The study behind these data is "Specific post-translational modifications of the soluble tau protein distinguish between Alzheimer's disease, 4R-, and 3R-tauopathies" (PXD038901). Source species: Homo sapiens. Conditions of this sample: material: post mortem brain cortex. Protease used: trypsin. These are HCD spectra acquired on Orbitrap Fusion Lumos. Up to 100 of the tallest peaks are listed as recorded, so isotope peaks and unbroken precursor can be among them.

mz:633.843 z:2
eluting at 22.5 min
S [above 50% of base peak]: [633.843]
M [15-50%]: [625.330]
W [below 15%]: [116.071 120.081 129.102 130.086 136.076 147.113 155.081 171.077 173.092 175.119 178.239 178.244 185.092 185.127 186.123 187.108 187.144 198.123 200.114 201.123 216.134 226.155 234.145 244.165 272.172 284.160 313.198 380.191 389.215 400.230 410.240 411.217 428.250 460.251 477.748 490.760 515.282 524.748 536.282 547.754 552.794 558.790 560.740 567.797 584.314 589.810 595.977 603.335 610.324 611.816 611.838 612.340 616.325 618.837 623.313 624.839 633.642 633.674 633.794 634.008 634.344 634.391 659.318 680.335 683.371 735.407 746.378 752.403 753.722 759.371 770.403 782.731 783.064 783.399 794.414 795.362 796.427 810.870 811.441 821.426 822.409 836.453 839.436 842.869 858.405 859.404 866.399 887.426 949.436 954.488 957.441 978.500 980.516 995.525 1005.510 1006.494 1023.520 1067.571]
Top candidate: [Carbamyl]-RLPSSPASPSPK
Est. probability: 80%
Measured neutral mass: 1265.671 Da
Peaks accounted for:
129.102,y1-H2O
130.086,y1-NH3
147.113,y1
185.092,internal PS
200.114,b1
226.155,y2-H2O
244.165,y2
313.198,b2
410.240,y4-H2O
428.250,y4
477.748,y10++
515.282,y5
584.314,b5
624.839,precursor-H2O++
625.330,precursor-NH3++
633.843,precursor++
634.344,precursor++ isotope
683.371,y7
752.403,b7
770.403,y8
811.441,a8
821.426,b8-H2O
822.409,b8-NH3
839.436,b8
954.488,y10
995.525,a10
1005.510,b10-H2O
1006.494,b10-NH3
1023.520,b10
1067.571,y11